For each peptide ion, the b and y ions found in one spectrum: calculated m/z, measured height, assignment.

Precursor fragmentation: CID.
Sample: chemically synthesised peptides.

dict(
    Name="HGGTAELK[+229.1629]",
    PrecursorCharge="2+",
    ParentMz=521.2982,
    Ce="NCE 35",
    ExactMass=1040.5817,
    masses=np.array([489.360, 847.509, 376.276, 618.402, 195.088, 689.440, 904.530, 666.321, 553.237, 424.194, 790.487, 353.157, 452.769, 252.109, 345.223, 395.747, 212.601, 277.122]),
    heights=np.array([999, 899, 689, 569, 549, 500, 470, 320, 290, 270, 230, 200, 100, 80, 40, 40, 30, 10]),
    assignment=["y(2)", "y(6)", "y(1)", "y(3)", "b(2)", "y(4)", "y(7)", "b(7)", "b(6)", "b(5)", "y(5)", "b(4)", "y(7)^2+", "b(3)", "y(4)^2+", "y(5)^2+", "b(5)^2+", "b(6)^2+"]
)

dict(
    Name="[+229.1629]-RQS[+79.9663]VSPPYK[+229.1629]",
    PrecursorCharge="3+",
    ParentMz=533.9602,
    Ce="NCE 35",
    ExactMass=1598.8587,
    masses=np.array([367.226, 733.445, 376.276, 434.218, 636.392, 820.477, 318.700, 867.429, 612.802, 482.744, 539.339, 386.271, 514.330, 257.669, 410.742, 919.545, 780.397]),
    heights=np.array([999, 799, 430, 180, 180, 130, 90, 70, 60, 50, 50, 30, 30, 20, 20, 20, 10]),
    assignment=["y(4)^2+", "y(4)", "y(1)", "b(5)^2+", "y(3)", "y(5)", "y(3)^2+", "b(5)", "b(8)^2+", "b(6)^2+", "y(2)", "b(1)", "b(2)", "b(2)^2+", "y(5)^2+", "y(6)", "b(4)"]
)

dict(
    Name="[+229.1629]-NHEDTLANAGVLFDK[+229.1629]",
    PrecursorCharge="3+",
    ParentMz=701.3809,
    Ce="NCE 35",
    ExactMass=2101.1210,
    masses=np.array([676.344, 732.886, 626.810, 638.371, 751.455, 806.420, 598.299, 491.303, 863.934, 907.545, 376.276, 562.780, 850.524, 505.759, 725.342, 1010.510, 413.698, 470.240, 939.473, 978.582, 1092.625, 546.816, 689.401]),
    heights=np.array([999, 749, 579, 539, 440, 270, 250, 240, 140, 120, 110, 110, 50, 40, 30, 30, 20, 20, 20, 20, 20, 10, 10]),
    assignment=["b(11)^2+", "b(12)^2+", "b(10)^2+", "y(3)", "y(4)", "b(13)^2+", "b(9)^2+", "y(2)", "b(14)^2+", "y(6)", "y(1)", "b(8)^2+", "y(5)", "b(7)^2+", "b(4)", "b(7)", "b(5)^2+", "b(6)^2+", "b(6)", "y(7)", "y(8)", "y(8)^2+", "y(11)^2+"]
)

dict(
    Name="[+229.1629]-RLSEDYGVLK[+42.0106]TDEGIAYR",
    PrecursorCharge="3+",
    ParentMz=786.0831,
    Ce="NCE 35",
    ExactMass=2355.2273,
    masses=np.array([716.904, 924.442, 575.309, 708.367, 415.732, 767.427, 824.941, 525.775, 1094.548, 1091.565, 631.851, 823.394, 889.462, 1010.033, 579.325, 830.457, 974.515, 1149.610, 917.973, 885.931, 1207.632, 1050.542, 409.219, 604.320, 715.430, 1526.785, 547.777, 763.896, 1262.694, 929.447, 358.219, 497.264, 522.303, 586.387, 993.520, 386.271, 653.854, 682.364, 821.410, 499.355, 985.989, 338.182, 462.725, 354.687, 412.201, 1363.722]),
    heights=np.array([999, 729, 589, 589, 569, 519, 490, 350, 350, 340, 320, 300, 270, 260, 250, 240, 200, 200, 170, 160, 160, 150, 140, 140, 120, 120, 110, 110, 110, 100, 90, 90, 80, 80, 80, 60, 60, 60, 60, 50, 50, 40, 40, 20, 20, 20]),
    assignment=["b(10)^2+", "y(8)", "b(8)^2+", "y(6)", "b(5)^2+", "b(11)^2+", "b(12)^2+", "b(7)^2+", "y(9)", "b(17)^2+", "b(9)^2+", "y(7)", "b(13)^2+", "b(16)^2+", "y(5)", "b(5)", "b(15)^2+", "b(8)", "b(14)^2+", "y(15)^2+", "y(10)", "b(7)", "y(3)", "y(10)^2+", "b(4)", "y(13)", "y(9)^2+", "y(13)^2+", "b(9)", "y(16)^2+", "b(4)^2+", "b(6)^2+", "y(4)", "b(3)", "b(6)", "b(1)", "y(11)^2+", "y(12)^2+", "y(14)^2+", "b(2)", "y(17)^2+", "y(2)", "y(8)^2+", "y(6)^2+", "y(7)^2+", "y(12)"]
)

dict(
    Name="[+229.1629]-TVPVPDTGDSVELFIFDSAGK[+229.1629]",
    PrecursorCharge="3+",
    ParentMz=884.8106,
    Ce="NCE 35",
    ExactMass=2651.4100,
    masses=np.array([433.297, 626.407, 853.462, 376.276, 706.393, 771.424, 591.366, 504.334, 430.286, 1539.810, 1113.614, 723.460, 838.487, 966.546, 727.908, 1063.546, 1226.698, 557.311, 1297.684, 1426.726, 678.374, 939.535, 1111.583, 1686.879, 1799.963, 527.339, 828.938, 907.972, 965.486, 1161.607, 331.218, 427.234, 1014.012, 1198.615, 483.777]),
    heights=np.array([999, 739, 619, 559, 340, 340, 320, 300, 240, 220, 200, 160, 160, 140, 120, 120, 120, 100, 100, 100, 80, 80, 80, 80, 80, 60, 60, 60, 60, 60, 40, 40, 40, 40, 20]),
    assignment=["y(2)", "b(4)", "y(6)", "y(1)", "y(5)", "y(12)^2+", "y(4)", "y(3)", "b(2)", "b(13)", "y(8)", "b(5)", "b(6)", "y(7)", "y(11)^2+", "y(18)^2+", "y(9)", "y(8)^2+", "b(11)", "b(12)", "y(10)^2+", "b(7)", "b(9)", "b(14)", "b(15)", "b(3)", "y(13)^2+", "y(15)^2+", "y(16)^2+", "y(20)^2+", "b(1)", "y(6)^2+", "y(17)^2+", "b(10)", "y(7)^2+"]
)

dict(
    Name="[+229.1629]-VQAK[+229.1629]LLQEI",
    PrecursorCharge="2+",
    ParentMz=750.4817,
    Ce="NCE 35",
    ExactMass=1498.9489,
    masses=np.array([684.934, 620.413, 556.384, 499.842, 1171.725, 443.300, 1111.760, 329.239, 457.297, 1043.666, 972.629, 998.676, 885.592, 528.334, 1239.819]),
    heights=np.array([999, 739, 529, 320, 190, 130, 110, 90, 90, 90, 70, 70, 60, 50, 10]),
    assignment=["b(8)^2+", "b(7)^2+", "b(6)^2+", "b(5)^2+", "y(8)", "b(4)^2+", "b(6)", "b(1)", "b(2)", "y(7)", "y(6)", "b(5)", "b(4)", "b(3)", "b(7)"]
)

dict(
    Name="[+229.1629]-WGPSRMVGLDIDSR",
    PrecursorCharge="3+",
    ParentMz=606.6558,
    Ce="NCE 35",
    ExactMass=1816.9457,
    masses=np.array([778.908, 664.853, 262.151, 490.262, 407.232, 721.395, 822.424, 416.250, 473.271, 522.287, 550.797, 701.859, 775.394]),
    heights=np.array([999, 240, 210, 40, 20, 20, 20, 10, 10, 10, 10, 10, 10]),
    assignment=["b(12)^2+", "b(10)^2+", "y(2)", "y(4)", "b(5)^2+", "b(11)^2+", "b(13)^2+", "b(1)", "b(2)", "b(7)^2+", "b(8)^2+", "y(13)^2+", "y(7)"]
)

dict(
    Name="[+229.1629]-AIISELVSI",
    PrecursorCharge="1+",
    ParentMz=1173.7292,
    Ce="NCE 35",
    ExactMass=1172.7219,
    masses=np.array([955.603, 856.534, 743.450, 1042.635, 527.375, 414.291, 614.407]),
    heights=np.array([999, 789, 400, 390, 110, 70, 70]),
    assignment=["b(7)", "b(6)", "b(5)", "b(8)", "b(3)", "b(2)", "b(4)"]
)

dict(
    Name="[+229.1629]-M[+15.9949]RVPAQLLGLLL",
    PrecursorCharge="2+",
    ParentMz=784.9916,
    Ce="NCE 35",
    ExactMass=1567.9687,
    masses=np.array([719.444, 662.902, 606.360, 577.849, 521.307, 632.375, 1041.608, 1154.692, 928.524, 937.608, 1211.713, 1324.797]),
    heights=np.array([999, 839, 300, 120, 40, 40, 40, 40, 20, 20, 20, 20]),
    assignment=["b(11)^2+", "b(10)^2+", "b(9)^2+", "b(8)^2+", "b(7)^2+", "b(3)", "b(7)", "b(8)", "b(6)", "y(9)", "b(9)", "b(10)"]
)

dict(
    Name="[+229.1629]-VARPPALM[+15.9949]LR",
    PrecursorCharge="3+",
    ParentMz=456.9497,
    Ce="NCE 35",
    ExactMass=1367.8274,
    masses=np.array([278.692, 541.323, 375.745, 407.236, 435.238, 556.377, 597.865]),
    heights=np.array([999, 666, 333, 333, 333, 333, 333]),
    assignment=["b(3)^2+", "b(8)^2+", "b(5)^2+", "y(7)^2+", "y(3)", "b(3)", "b(9)^2+"]
)

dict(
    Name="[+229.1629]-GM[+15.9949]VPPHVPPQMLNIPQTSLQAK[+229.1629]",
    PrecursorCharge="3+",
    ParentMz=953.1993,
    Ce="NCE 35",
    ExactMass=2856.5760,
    masses=np.array([1101.646, 878.976, 963.528, 864.460, 822.434, 899.508, 533.295, 876.535, 551.327, 765.412, 997.569, 1328.774, 688.456, 376.276, 447.313, 775.488, 1214.731, 927.502, 482.268, 575.371, 708.870, 991.531, 1004.594, 1163.151, 432.734, 434.227, 530.794, 643.350, 664.890, 850.982, 1042.055, 1142.113, 1241.661, 786.953, 1066.098, 1085.571, 1157.634, 1206.142, 1441.858, 1572.898, 1756.944, 607.869, 1060.581, 1114.625, 1416.733, 1895.062]),
    heights=np.array([999, 869, 270, 240, 230, 170, 90, 90, 80, 80, 80, 80, 70, 60, 60, 60, 60, 50, 40, 40, 40, 40, 40, 40, 30, 30, 30, 30, 30, 30, 30, 30, 30, 20, 20, 20, 20, 20, 20, 20, 20, 10, 10, 10, 10, 10]),
    assignment=["y(8)", "b(14)^2+", "b(7)", "b(6)", "b(13)^2+", "y(14)^2+", "b(3)", "y(6)", "y(8)^2+", "b(12)^2+", "y(16)^2+", "y(10)", "y(4)", "y(1)", "y(2)", "y(5)", "y(9)", "b(15)^2+", "b(7)^2+", "y(3)", "b(11)^2+", "b(16)^2+", "y(7)", "y(19)^2+", "b(6)^2+", "b(2)", "b(8)^2+", "b(10)^2+", "y(10)^2+", "y(13)^2+", "b(17)^2+", "b(19)^2+", "b(21)^2+", "y(12)^2+", "y(17)^2+", "b(18)^2+", "b(9)", "b(20)^2+", "y(11)", "y(12)", "b(14)", "y(9)^2+", "b(8)", "y(18)^2+", "b(11)", "y(15)"]
)

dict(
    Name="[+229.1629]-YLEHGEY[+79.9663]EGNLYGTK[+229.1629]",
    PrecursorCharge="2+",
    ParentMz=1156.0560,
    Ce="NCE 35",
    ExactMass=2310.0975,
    masses=np.array([635.360, 772.419, 1539.693, 1330.555, 981.557, 1676.752, 958.483, 534.345, 697.408, 376.276, 506.318, 1110.599, 968.422, 1777.767, 810.492, 1353.629, 1614.704, 393.234, 829.441, 1501.620, 924.535, 959.943, 1918.879, 838.880, 1387.577, 694.292, 1201.513, 477.323, 677.318, 1805.794, 665.781, 751.314, 889.387, 917.898, 1834.789, 601.260, 903.401, 1935.836, 770.350, 807.856, 1482.672, 491.282, 741.839, 555.803]),
    heights=np.array([999, 679, 659, 599, 549, 519, 500, 470, 450, 380, 330, 300, 290, 280, 250, 250, 250, 230, 230, 220, 200, 200, 150, 140, 120, 100, 100, 90, 80, 80, 70, 70, 70, 70, 60, 50, 50, 50, 40, 40, 40, 30, 20, 10]),
    assignment=["b(3)", "b(4)", "y(11)", "b(8)", "y(7)", "y(12)", "b(6)", "y(3)", "y(4)", "y(1)", "b(2)", "y(8)", "b(14)^2+", "b(12)", "y(5)", "y(9)", "b(11)", "b(1)", "b(5)", "b(10)", "y(6)", "y(14)^2+", "y(14)", "y(12)^2+", "b(9)", "b(9)^2+", "b(7)", "y(2)", "y(9)^2+", "y(13)", "b(8)^2+", "b(10)^2+", "b(12)^2+", "b(13)^2+", "b(13)", "b(7)^2+", "y(13)^2+", "b(14)", "y(11)^2+", "b(11)^2+", "y(10)", "y(7)^2+", "y(10)^2+", "y(8)^2+"]
)

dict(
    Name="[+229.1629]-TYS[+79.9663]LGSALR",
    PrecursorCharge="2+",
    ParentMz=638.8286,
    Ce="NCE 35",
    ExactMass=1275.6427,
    masses=np.array([616.378, 503.294, 446.272, 1102.538, 331.218, 359.240, 494.281, 831.385, 288.203, 473.723, 783.376, 946.439, 989.454, 774.364, 918.417, 661.280]),
    heights=np.array([999, 250, 130, 130, 120, 120, 110, 100, 60, 50, 50, 40, 40, 20, 20, 10]),
    assignment=["y(6)", "y(5)", "y(4)", "b(8)", "b(1)", "y(3)", "b(2)", "b(5)", "y(2)", "y(8)^2+", "y(7)", "y(8)", "b(7)", "b(4)", "b(6)", "b(3)"]
)